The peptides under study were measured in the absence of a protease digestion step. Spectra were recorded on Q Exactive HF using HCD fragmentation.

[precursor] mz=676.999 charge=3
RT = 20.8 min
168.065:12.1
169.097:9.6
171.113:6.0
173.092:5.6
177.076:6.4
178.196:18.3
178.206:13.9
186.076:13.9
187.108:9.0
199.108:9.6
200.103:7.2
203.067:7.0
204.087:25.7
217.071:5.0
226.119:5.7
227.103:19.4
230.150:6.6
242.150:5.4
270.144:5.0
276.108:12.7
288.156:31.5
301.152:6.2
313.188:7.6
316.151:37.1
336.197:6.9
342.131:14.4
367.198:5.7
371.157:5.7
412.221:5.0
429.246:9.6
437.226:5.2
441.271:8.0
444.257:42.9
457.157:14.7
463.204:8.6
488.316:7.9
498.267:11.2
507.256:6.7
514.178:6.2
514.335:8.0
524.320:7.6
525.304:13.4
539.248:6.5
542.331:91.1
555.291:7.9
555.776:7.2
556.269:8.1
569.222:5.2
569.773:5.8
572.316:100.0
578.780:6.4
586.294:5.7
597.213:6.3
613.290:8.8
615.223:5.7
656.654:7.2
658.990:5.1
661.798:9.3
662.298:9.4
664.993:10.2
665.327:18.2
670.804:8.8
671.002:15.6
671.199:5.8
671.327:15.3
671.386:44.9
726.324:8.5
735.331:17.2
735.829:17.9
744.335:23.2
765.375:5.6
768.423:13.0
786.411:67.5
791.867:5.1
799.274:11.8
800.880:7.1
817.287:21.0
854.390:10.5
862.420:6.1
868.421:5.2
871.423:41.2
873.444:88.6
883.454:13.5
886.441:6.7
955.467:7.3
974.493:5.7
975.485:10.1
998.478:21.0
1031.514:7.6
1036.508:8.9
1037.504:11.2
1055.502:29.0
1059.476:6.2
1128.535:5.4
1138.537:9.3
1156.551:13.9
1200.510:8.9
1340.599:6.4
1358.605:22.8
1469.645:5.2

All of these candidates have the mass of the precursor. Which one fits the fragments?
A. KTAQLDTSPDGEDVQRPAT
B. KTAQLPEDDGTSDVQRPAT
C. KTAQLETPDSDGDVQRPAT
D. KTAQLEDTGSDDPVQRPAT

The answer is B. The number of matched b and y ions is 14 for A, 24 for B, 14 for C and 18 for D.

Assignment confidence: 0.99
Peak labels:
169.097 int PA
173.092 y2-H2O
199.108 int PE-CO
200.103 int AQ
203.067 int SD
227.103 int PE
230.150 b2
242.150 int QL
270.144 y3-H2O
288.156 y3
301.152 int TAQ
313.188 int AQL
336.197 y6²⁺
342.131 int PED
412.221 b4-NH3
429.246 b4
437.226 y8²⁺
444.257 y4
457.157 int PEDD
507.256 y10-H2O²⁺
514.178 int PEDDG
514.335 a5
524.320 b5-H2O
525.304 b5-NH3
542.331 b5
555.291 y5-NH3
569.773 b11-H2O²⁺
572.316 y5
578.780 b11²⁺
613.290 b12-H2O²⁺
615.223 int PEDDGT
670.804 b13-H2O²⁺
671.002 precursor-H2O³⁺
671.327 precursor-NH3³⁺
671.386 y6
735.331 y14-H2O²⁺
735.829 y14-NH3²⁺
744.335 y14²⁺
768.423 b7
786.411 y7
791.867 y15-H2O²⁺
800.880 y15²⁺
862.420 b16-H2O²⁺
871.423 b16²⁺
873.444 y8
883.454 b8
955.467 b18²⁺
974.493 y9
998.478 b9
1031.514 y10
1055.502 b10
1128.535 y11-H2O
1138.537 b11-H2O
1156.551 b11
1340.599 b13-H2O
1358.605 b13
1469.645 y14-H2O